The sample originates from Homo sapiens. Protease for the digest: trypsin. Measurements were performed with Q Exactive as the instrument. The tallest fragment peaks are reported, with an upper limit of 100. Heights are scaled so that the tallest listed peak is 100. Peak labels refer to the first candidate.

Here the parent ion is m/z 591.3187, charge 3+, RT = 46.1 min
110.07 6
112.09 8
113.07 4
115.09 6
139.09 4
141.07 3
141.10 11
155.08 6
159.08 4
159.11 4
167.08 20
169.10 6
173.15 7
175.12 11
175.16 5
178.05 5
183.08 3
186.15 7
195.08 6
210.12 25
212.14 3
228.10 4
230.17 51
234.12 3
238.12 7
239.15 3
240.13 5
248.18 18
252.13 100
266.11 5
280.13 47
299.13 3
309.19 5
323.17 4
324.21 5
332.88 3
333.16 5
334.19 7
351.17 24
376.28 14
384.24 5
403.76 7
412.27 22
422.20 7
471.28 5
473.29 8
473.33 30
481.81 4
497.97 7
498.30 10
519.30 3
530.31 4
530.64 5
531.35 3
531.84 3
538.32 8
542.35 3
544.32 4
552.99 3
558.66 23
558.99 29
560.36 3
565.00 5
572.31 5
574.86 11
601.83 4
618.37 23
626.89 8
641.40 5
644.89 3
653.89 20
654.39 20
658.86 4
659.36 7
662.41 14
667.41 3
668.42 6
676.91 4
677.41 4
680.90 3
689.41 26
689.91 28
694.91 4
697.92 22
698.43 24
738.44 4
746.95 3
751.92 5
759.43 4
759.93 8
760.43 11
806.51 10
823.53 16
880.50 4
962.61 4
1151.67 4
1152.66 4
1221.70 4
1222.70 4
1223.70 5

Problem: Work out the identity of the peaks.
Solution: 376.28 [y1]; 473.33 [y2]; 823.53 [y5]; 412.27 [y5^2]; 626.89 [y9^2]; 662.41 [y10^2]; 697.92 [y11^2]; 497.97 [y12^3]; 806.51 [y5-NH3]; 403.76 [y5-NH3^2]; 962.61 [y6-NH3]; 481.81 [y6-NH3^2]; 531.35 [y7-NH3^2]; 574.86 [y8-NH3^2]; 618.37 [y9-NH3^2]; 653.89 [y10-NH3^2]; 689.41 [y11-NH3^2]; 183.08 [b2-H3PO4]; 280.13 [b3-H3PO4]; 351.17 [b4-H3PO4]; 422.20 [b5-H3PO4]; 558.66 [parent-H3PO4^3]; 240.13 [int PAA]; 112.09 [immonium R-NH3]; 230.17 [tag ion]; 498.30 [y12^3 iso1]; 531.84 [y7-NH3^2 iso1]; 558.99 [parent-H3PO4^3 iso1]; 654.39 [y10-NH3^2 iso1]; 689.91 [y11-NH3^2 iso1]; 698.43 [y11^2 iso1]

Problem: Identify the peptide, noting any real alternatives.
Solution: (ac)-AS(ph)PAASSVRPPRPK(tmt) 0.99